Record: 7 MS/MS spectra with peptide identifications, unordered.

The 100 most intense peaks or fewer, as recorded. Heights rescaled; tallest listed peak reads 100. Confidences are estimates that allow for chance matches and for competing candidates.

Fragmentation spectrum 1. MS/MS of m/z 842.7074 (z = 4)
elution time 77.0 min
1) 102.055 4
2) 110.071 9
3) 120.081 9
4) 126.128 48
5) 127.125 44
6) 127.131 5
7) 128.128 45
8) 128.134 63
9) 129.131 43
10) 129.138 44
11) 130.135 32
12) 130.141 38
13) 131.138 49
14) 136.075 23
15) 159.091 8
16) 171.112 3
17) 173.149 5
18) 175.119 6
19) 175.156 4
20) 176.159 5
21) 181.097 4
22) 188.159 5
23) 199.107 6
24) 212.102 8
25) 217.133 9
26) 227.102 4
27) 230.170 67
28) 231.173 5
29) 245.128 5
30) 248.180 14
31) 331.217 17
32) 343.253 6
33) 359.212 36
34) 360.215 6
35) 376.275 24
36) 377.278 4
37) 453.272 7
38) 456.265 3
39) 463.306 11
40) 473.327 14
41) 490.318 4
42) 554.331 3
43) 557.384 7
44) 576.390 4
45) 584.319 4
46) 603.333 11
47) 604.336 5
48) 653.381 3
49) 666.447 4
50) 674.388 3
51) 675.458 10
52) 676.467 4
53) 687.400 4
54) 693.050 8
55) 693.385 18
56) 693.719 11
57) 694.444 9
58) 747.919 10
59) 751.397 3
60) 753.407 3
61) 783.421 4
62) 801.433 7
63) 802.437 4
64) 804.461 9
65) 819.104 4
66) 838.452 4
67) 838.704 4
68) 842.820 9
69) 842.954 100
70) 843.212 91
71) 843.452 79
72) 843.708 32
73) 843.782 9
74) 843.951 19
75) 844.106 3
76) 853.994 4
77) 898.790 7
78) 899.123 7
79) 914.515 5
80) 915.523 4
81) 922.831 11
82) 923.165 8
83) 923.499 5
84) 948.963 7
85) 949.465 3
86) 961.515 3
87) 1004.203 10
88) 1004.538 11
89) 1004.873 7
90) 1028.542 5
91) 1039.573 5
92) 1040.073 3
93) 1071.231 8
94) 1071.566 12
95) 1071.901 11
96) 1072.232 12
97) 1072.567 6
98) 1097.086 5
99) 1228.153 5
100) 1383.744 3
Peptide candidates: {"[TMT6plex]-EPFPTIYVDSQK[TMT6plex]ENERWDVISK[TMT6plex]": "99%"}
Formula: C145[13C]12H242N33[15N]3O45
Calculated monoisotopic mass: 3366.8068 Da
Explained intensity: 52%
Measured neutral mass: 3366.800 Da
Fragment matches:
| m/z | ion |
|---|---|
| 376.275 | y1 |
| 463.306 | y2 |
| 576.390 | y3 |
| 675.458 | y4 |
| 693.050 | y13³⁺ |
| 359.212 | b1 |
| 456.265 | b2 |
| 603.333 | b3 |
| 801.433 | b5 |
| 914.515 | b6 |
| 783.421 | b5-H2O |
| 331.217 | a1 |
| 838.452 | precursor-NH3⁴⁺ |
| 102.055 | imm. E |
| 120.081 | imm. F |
| 136.075 | imm. Y |
| 159.091 | imm. W |
| 230.170 | intact tag |
| 126.128 | tag reporter |
| 127.125 | tag reporter |
| 127.131 | tag reporter |
| 128.128 | tag reporter |
| 128.134 | tag reporter |
| 129.131 | tag reporter |
| 129.138 | tag reporter |
| 130.135 | tag reporter |
| 130.141 | tag reporter |
| 131.138 | tag reporter |
| 231.173 | intact tag+i |
| 360.215 | b1+i |
| 377.278 | y1+i |
| 604.336 | b3+i |
| 676.467 | y4+i |
| 693.385 | y13³⁺+i |
| 693.719 | y13³⁺+2i |
| 802.437 | b5+i |
| 838.704 | precursor-NH3⁴⁺+i |
| 915.523 | b6+i |

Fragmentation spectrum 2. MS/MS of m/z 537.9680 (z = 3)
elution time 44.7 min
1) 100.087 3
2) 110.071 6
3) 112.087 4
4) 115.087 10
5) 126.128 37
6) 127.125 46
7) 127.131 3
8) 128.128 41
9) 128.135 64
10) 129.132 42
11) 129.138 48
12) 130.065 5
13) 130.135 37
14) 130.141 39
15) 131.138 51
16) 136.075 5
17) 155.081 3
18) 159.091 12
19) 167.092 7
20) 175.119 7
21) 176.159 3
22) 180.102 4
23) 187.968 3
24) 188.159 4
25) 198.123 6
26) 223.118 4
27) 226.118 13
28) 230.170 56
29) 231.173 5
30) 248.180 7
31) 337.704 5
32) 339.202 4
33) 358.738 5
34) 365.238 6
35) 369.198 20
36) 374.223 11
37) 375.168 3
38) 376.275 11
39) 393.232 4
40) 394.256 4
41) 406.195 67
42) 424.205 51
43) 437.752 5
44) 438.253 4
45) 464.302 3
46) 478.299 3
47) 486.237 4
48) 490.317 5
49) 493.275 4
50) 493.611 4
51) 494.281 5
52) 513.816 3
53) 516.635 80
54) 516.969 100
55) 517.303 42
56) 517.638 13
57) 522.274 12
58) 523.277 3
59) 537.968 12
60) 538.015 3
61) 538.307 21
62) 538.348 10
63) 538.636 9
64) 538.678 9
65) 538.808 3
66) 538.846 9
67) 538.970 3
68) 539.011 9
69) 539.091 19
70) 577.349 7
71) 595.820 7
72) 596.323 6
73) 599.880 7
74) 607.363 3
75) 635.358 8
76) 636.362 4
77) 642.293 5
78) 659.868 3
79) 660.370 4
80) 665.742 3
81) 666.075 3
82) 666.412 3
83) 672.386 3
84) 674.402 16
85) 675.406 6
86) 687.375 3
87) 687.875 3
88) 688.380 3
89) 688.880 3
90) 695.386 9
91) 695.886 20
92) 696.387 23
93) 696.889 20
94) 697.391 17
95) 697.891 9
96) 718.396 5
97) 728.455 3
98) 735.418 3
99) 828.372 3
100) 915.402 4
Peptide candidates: {"[TMT6plex]-YELM[Oxidation]RPSNK[TMT6plex]": "90%"}
Formula: C65[13C]8H120N16[15N]2O20S
Calculated monoisotopic mass: 1610.8856 Da
Explained intensity: 62%
Measured neutral mass: 1610.882 Da
Fragment matches:
| m/z | ion |
|---|---|
| 376.275 | y1 |
| 490.317 | y2 |
| 577.349 | y3 |
| 674.402 | y4 |
| 337.704 | y4²⁺ |
| 393.232 | b1 |
| 522.274 | b2 |
| 635.358 | b3 |
| 718.396 | b4-CH4SO |
| 365.238 | a1 |
| 494.281 | a2 |
| 607.363 | a3 |
| 516.635 | precursor-CH4SO³⁺ |
| 537.968 | precursor³⁺ |
| 112.087 | imm. R-NH3 |
| 136.075 | imm. Y |
| 230.170 | intact tag |
| 126.128 | tag reporter |
| 127.125 | tag reporter |
| 127.131 | tag reporter |
| 128.128 | tag reporter |
| 128.135 | tag reporter |
| 129.132 | tag reporter |
| 129.138 | tag reporter |
| 130.135 | tag reporter |
| 130.141 | tag reporter |
| 131.138 | tag reporter |
| 231.173 | intact tag+i |
| 516.969 | precursor-CH4SO³⁺+i |
| 517.303 | precursor-CH4SO³⁺+2i |
| 517.638 | precursor-CH4SO³⁺+3i |
| 523.277 | b2+i |
| 538.307 | precursor³⁺+i |
| 636.362 | b3+i |
| 675.406 | y4+i |

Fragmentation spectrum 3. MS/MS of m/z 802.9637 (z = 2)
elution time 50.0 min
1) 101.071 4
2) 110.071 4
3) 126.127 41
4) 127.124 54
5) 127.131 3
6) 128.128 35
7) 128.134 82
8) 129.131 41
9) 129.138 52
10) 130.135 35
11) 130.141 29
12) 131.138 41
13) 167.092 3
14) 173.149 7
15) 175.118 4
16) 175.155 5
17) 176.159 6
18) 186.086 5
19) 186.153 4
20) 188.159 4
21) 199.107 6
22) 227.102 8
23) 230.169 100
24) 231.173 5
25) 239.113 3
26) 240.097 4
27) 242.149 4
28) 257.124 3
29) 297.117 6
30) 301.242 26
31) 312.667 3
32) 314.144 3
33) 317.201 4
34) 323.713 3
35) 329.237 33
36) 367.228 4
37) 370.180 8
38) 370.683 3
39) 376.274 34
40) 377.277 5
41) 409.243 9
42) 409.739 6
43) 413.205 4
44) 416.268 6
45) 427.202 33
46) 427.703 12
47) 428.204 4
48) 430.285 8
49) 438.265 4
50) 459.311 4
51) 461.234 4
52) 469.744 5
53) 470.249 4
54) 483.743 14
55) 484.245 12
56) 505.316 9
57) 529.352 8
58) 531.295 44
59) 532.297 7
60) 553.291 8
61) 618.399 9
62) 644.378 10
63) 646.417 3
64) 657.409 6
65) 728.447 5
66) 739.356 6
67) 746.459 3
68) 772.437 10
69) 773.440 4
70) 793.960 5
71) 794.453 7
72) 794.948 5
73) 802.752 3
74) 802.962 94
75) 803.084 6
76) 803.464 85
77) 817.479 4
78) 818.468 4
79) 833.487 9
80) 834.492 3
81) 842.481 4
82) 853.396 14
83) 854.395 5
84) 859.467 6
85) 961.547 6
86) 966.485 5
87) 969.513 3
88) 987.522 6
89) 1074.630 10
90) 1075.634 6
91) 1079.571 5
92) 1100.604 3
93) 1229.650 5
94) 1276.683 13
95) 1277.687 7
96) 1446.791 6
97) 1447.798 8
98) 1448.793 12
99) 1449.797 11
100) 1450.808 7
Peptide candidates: {"[TMT6plex]-VSDIQSQLEK[TMT6plex]": "99%"}
Formula: C64[13C]8H123N15[15N]2O23
Calculated monoisotopic mass: 1603.9187 Da
Explained intensity: 74%
Measured neutral mass: 1603.913 Da
Fragment matches:
| m/z | ion |
|---|---|
| 376.274 | y1 |
| 505.316 | y2 |
| 618.399 | y3 |
| 746.459 | y4 |
| 833.487 | y5 |
| 961.547 | y6 |
| 1074.630 | y7 |
| 1276.683 | y9 |
| 329.237 | b1 |
| 416.268 | b2 |
| 531.295 | b3 |
| 644.378 | b4 |
| 772.437 | b5 |
| 859.467 | b6 |
| 987.522 | b7 |
| 1100.604 | b8 |
| 1229.650 | b9 |
| 728.447 | y4-H2O |
| 969.513 | b7-H2O |
| 301.242 | a1 |
| 793.960 | precursor-H2O²⁺ |
| 794.453 | precursor-NH3²⁺ |
| 802.962 | precursor²⁺ |
| 101.071 | imm. Q |
| 230.169 | intact tag |
| 126.127 | tag reporter |
| 127.124 | tag reporter |
| 127.131 | tag reporter |
| 128.128 | tag reporter |
| 128.134 | tag reporter |
| 129.131 | tag reporter |
| 129.138 | tag reporter |
| 130.135 | tag reporter |
| 130.141 | tag reporter |
| 131.138 | tag reporter |
| 231.173 | intact tag+i |
| 377.277 | y1+i |
| 532.297 | b3+i |
| 773.440 | b5+i |
| 794.948 | precursor-NH3²⁺+i |
| 803.464 | precursor²⁺+i |
| 834.492 | y5+i |
| 1075.634 | y7+i |
| 1277.687 | y9+i |

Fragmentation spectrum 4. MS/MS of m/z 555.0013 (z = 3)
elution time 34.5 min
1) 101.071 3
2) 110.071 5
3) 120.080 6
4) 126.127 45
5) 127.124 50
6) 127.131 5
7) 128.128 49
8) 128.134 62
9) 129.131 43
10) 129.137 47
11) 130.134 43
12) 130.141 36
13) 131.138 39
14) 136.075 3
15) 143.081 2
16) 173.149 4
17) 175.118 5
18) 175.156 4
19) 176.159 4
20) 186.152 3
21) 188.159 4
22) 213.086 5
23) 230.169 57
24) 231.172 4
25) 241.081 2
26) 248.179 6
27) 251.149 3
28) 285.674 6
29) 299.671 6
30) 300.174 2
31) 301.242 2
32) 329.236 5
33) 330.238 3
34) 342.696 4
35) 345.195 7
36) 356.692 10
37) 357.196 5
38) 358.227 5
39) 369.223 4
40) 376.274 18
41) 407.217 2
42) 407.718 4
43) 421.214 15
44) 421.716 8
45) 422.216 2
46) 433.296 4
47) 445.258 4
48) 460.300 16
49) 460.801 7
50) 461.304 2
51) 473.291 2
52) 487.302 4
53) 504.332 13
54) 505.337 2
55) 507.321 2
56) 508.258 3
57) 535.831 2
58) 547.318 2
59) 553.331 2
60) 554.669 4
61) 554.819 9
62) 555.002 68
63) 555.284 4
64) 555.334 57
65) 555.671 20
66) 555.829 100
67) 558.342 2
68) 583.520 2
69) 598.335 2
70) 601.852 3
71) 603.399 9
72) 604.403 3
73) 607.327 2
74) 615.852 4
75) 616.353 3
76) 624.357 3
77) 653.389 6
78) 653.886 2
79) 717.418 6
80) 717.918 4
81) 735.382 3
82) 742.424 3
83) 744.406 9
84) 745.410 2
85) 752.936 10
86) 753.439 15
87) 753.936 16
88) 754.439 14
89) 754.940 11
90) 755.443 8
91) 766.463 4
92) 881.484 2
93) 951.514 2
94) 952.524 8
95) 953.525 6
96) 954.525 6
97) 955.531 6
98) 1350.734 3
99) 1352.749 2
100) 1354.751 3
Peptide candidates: {"[TMT6plex]-QSIADK[TMT6plex]EGK[TMT6plex]": "99%"}
Formula: C64[13C]12H130N15[15N]3O22
Calculated monoisotopic mass: 1661.9921 Da
Explained intensity: 62%
Measured neutral mass: 1661.982 Da
Fragment matches:
| m/z | ion |
|---|---|
| 376.274 | y1 |
| 433.296 | y2 |
| 460.300 | y4²⁺ |
| 553.331 | y6²⁺ |
| 369.223 | y6³⁺ |
| 653.389 | y8²⁺ |
| 358.227 | b1 |
| 445.258 | b2 |
| 558.342 | b3 |
| 744.406 | b5 |
| 615.852 | b7²⁺ |
| 555.002 | precursor³⁺ |
| 101.071 | imm. Q |
| 230.169 | intact tag |
| 126.127 | tag reporter |
| 127.124 | tag reporter |
| 127.131 | tag reporter |
| 128.128 | tag reporter |
| 128.134 | tag reporter |
| 129.131 | tag reporter |
| 129.137 | tag reporter |
| 130.134 | tag reporter |
| 130.141 | tag reporter |
| 131.138 | tag reporter |
| 231.172 | intact tag+i |
| 460.801 | y4²⁺+i |
| 461.304 | y4²⁺+2i |
| 555.334 | precursor³⁺+i |
| 555.671 | precursor³⁺+2i |
| 616.353 | b7²⁺+i |
| 653.886 | y8²⁺+i |
| 745.410 | b5+i |

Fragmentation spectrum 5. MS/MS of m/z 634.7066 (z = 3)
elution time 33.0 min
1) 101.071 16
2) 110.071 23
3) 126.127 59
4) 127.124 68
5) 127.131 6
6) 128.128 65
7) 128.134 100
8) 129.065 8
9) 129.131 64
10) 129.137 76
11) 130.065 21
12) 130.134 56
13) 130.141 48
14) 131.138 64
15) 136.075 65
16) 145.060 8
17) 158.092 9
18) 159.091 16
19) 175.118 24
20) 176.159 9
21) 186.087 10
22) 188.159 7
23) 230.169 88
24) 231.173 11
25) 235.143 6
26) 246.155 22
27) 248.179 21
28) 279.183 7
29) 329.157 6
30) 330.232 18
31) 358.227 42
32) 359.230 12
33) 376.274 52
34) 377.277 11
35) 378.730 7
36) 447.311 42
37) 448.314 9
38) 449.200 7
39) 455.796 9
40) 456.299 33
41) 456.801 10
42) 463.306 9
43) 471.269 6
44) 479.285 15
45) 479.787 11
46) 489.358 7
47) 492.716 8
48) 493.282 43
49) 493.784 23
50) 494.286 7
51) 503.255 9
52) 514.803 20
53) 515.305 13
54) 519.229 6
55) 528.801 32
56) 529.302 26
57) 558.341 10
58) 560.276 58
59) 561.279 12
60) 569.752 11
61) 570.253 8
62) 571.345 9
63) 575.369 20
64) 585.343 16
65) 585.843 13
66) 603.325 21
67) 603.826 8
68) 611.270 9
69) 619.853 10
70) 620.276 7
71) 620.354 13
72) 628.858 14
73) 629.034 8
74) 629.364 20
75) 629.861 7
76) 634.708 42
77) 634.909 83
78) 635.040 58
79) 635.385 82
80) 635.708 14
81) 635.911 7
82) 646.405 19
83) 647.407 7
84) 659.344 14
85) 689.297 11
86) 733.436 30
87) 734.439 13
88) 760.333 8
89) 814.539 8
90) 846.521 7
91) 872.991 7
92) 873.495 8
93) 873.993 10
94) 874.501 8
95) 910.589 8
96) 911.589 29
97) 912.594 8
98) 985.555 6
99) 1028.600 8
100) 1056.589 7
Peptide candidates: {"[TMT6plex]-LRQETQALSAQAK[TMT6plex]": "99%"}
Formula: C76[13C]8H146N22[15N]2O25
Calculated monoisotopic mass: 1901.1100 Da
Explained intensity: 59%
Measured neutral mass: 1901.098 Da
Fragment matches:
| m/z | ion |
|---|---|
| 376.274 | y1 |
| 447.311 | y2 |
| 575.369 | y3 |
| 646.405 | y4 |
| 733.436 | y5 |
| 846.521 | y6 |
| 378.730 | b4²⁺ |
| 985.555 | b6 |
| 493.282 | b6²⁺ |
| 1056.589 | b7 |
| 528.801 | b7²⁺ |
| 585.343 | b8²⁺ |
| 628.858 | b9²⁺ |
| 558.341 | y3-NH3 |
| 514.803 | y8-NH3²⁺ |
| 619.853 | b9-H2O²⁺ |
| 1028.600 | a7 |
| 629.034 | precursor-NH3³⁺ |
| 634.708 | precursor³⁺ |
| 101.071 | imm. Q |
| 230.169 | intact tag |
| 126.127 | tag reporter |
| 127.124 | tag reporter |
| 127.131 | tag reporter |
| 128.128 | tag reporter |
| 128.134 | tag reporter |
| 129.131 | tag reporter |
| 129.137 | tag reporter |
| 130.134 | tag reporter |
| 130.141 | tag reporter |
| 131.138 | tag reporter |
| 231.173 | intact tag+i |
| 377.277 | y1+i |
| 448.314 | y2+i |
| 493.784 | b6²⁺+i |
| 494.286 | b6²⁺+2i |
| 515.305 | y8-NH3²⁺+i |
| 529.302 | b7²⁺+i |
| 585.843 | b8²⁺+i |
| 620.354 | b9-H2O²⁺+i |
| 629.364 | b9²⁺+i |
| 629.861 | b9²⁺+2i |
| 635.040 | precursor³⁺+i |
| 647.407 | y4+i |
| 734.439 | y5+i |

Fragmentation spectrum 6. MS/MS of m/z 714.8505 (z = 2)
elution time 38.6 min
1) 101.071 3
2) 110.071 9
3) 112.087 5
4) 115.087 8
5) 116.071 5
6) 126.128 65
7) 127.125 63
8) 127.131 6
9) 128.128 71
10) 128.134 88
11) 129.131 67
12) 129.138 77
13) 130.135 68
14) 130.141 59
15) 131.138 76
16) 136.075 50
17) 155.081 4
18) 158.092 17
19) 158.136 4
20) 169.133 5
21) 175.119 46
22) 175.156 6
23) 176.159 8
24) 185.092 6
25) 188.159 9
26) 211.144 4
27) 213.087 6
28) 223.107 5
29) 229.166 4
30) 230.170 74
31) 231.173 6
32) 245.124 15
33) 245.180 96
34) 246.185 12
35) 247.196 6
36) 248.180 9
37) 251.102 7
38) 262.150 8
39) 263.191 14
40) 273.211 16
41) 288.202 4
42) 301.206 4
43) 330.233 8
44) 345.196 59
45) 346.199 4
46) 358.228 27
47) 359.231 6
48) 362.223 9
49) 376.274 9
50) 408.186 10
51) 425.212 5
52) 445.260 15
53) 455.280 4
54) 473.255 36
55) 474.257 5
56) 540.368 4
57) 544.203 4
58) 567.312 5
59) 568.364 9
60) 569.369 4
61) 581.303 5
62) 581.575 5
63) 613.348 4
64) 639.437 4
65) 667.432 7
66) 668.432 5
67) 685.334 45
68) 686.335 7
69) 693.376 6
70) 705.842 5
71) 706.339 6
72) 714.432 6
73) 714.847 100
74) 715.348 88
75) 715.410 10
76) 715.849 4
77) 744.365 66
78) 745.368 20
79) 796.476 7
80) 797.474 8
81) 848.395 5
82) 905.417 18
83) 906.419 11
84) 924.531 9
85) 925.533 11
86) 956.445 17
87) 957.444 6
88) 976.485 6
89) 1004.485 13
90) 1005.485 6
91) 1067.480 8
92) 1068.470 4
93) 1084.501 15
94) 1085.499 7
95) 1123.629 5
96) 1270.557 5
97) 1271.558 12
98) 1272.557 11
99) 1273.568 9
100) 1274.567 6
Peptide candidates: {"[TMT6plex]-DQPDYGVYSR": "99%"}
Formula: C60[13C]4H94N15[15N]O21
Calculated monoisotopic mass: 1427.6884 Da
Explained intensity: 77%
Measured neutral mass: 1427.686 Da
Fragment matches:
| m/z | ion |
|---|---|
| 175.119 | y1 |
| 262.150 | y2 |
| 425.212 | y3 |
| 581.303 | y5 |
| 744.365 | y6 |
| 956.445 | y8 |
| 1084.501 | y9 |
| 345.196 | b1 |
| 473.255 | b2 |
| 685.334 | b4 |
| 848.395 | b5 |
| 905.417 | b6 |
| 1004.485 | b7 |
| 158.092 | y1-NH3 |
| 245.124 | y2-NH3 |
| 408.186 | y3-NH3 |
| 1067.480 | y9-NH3 |
| 445.260 | a2 |
| 976.485 | a7 |
| 705.842 | precursor-H2O²⁺ |
| 706.339 | precursor-NH3²⁺ |
| 714.847 | precursor²⁺ |
| 185.092 | int(PD-CO) |
| 213.087 | int(PD) |
| 223.107 | int(YS-CO) |
| 251.102 | int(YS) |
| 101.071 | imm. Q |
| 112.087 | imm. R-NH3 |
| 136.075 | imm. Y |
| 230.170 | intact tag |
| 126.128 | tag reporter |
| 127.125 | tag reporter |
| 127.131 | tag reporter |
| 128.128 | tag reporter |
| 128.134 | tag reporter |
| 129.131 | tag reporter |
| 129.138 | tag reporter |
| 130.135 | tag reporter |
| 130.141 | tag reporter |
| 131.138 | tag reporter |
| 231.173 | intact tag+i |
| 346.199 | b1+i |
| 474.257 | b2+i |
| 686.335 | b4+i |
| 715.348 | precursor²⁺+i |
| 715.849 | precursor²⁺+2i |
| 745.368 | y6+i |
| 906.419 | b6+i |
| 957.444 | y8+i |
| 1005.485 | b7+i |
| 1085.499 | y9+i |

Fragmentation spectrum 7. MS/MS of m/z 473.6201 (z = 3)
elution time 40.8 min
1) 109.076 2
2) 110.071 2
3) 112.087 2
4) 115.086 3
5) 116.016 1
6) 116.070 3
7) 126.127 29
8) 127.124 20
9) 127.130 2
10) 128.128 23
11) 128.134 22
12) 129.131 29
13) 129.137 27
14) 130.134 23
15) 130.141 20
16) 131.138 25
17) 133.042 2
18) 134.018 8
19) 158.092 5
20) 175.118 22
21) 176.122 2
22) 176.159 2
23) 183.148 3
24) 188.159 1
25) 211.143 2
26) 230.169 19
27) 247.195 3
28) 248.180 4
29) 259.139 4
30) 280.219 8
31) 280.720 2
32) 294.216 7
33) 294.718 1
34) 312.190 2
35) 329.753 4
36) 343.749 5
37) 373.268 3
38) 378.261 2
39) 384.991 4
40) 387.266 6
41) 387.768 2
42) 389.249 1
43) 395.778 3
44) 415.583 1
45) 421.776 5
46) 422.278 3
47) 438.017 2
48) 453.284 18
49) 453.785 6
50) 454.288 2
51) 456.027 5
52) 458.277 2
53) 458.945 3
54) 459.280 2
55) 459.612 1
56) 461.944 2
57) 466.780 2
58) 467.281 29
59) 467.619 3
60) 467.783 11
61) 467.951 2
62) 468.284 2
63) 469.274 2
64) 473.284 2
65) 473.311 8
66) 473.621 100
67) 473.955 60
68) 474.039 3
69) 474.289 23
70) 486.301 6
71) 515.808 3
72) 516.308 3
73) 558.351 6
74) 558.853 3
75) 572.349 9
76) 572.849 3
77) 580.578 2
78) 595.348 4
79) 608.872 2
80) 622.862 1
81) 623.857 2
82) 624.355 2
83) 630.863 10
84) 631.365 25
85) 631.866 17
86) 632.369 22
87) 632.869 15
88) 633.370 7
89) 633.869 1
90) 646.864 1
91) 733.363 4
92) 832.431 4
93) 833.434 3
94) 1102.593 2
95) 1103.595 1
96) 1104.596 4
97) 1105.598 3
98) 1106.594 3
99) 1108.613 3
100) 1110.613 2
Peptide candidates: {"[TMT6plex]-K[TMT6plex]VSC[Carbamidomethyl]PLTR": "99%"}
Formula: C56[13C]8H113N15[15N]2O16S
Calculated monoisotopic mass: 1417.8481 Da
Explained intensity: 68%
Measured neutral mass: 1417.838 Da
Fragment matches:
| m/z | ion |
|---|---|
| 175.118 | y1 |
| 389.249 | y3 |
| 486.301 | y4 |
| 733.363 | y6 |
| 832.431 | y7 |
| 294.216 | b1²⁺ |
| 343.749 | b2²⁺ |
| 387.266 | b3²⁺ |
| 467.281 | b4²⁺ |
| 515.808 | b5²⁺ |
| 572.349 | b6²⁺ |
| 158.092 | y1-NH3 |
| 259.139 | y2-NH3 |
| 469.274 | y4-NH3 |
| 378.261 | b3-H2O²⁺ |
| 458.277 | b4-H2O²⁺ |
| 473.621 | precursor³⁺ |
| 312.190 | int(PLT) |
| 112.087 | imm. R-NH3 |
| 133.042 | imm. C(cam) |
| 230.169 | intact tag |
| 126.127 | tag reporter |
| 127.124 | tag reporter |
| 127.130 | tag reporter |
| 128.128 | tag reporter |
| 128.134 | tag reporter |
| 129.131 | tag reporter |
| 129.137 | tag reporter |
| 130.134 | tag reporter |
| 130.141 | tag reporter |
| 131.138 | tag reporter |
| 176.122 | y1+i |
| 294.718 | b1²⁺+i |
| 387.768 | b3²⁺+i |
| 467.783 | b4²⁺+i |
| 468.284 | b4²⁺+2i |
| 473.955 | precursor³⁺+i |
| 474.289 | precursor³⁺+2i |
| 516.308 | b5²⁺+i |
| 572.849 | b6²⁺+i |
| 833.434 | y7+i |

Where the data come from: Sampled organism(s): Mus musculus. The sample: material: CD4+ T cell blasts; extract: streptavidin affinity purification; mixed: p110δ-AviTag vs control pull-down, unstimulated vs TCR-stimulated. The digesting enzyme was trypsin. Measured on Q Exactive Plus (HCD).